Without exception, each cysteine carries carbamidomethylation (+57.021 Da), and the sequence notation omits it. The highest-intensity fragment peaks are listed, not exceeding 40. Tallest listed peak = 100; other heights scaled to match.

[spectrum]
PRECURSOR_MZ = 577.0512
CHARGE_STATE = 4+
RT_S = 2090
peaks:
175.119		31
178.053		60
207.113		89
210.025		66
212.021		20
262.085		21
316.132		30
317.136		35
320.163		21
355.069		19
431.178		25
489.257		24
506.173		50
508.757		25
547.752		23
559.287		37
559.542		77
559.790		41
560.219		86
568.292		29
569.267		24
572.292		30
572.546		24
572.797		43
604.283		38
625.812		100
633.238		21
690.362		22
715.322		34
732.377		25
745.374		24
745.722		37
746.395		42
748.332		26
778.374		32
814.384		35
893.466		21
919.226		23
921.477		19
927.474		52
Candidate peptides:
#1 APSRN[Deamidated]GMVLKPHFHKDWQR: 90%
Theoretical neutral mass: 2304.1698 Da
Precursor error: +2.5 ppm
Intensity explained: 46%
Bonds covered: 10 of 18
From protein: Large ribosomal subunit protein eL13 (RPL13, P26373)
Residues: 2-20
Measured neutral mass: 2304.176 Da
Residues whose order the peaks leave open: P2-M7, P11-H12, F13-H14, W17-Q18
Peaks accounted for:
175.119	y1
489.257	y3
508.757	y7²⁺
559.287	y18⁴⁺
559.542	y18⁴⁺ isotope
559.790	y18⁴⁺ 2nd isotope
568.292	b11-NH3²⁺
572.546	precursor-H2O⁴⁺
572.797	precursor-NH3⁴⁺
604.283	y4
625.812	y9²⁺
715.322	b7
732.377	y5
745.374	y18³⁺
746.395	y11²⁺
814.384	b8
927.474	b9

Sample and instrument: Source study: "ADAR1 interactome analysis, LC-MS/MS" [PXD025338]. The sample was obtained from Homo sapiens. The sample: strain: HEK-293T; material: cells. Peptides were generated by digestion with trypsin. For these measurements the instrument was Q Exactive and fragmentation was done by HCD.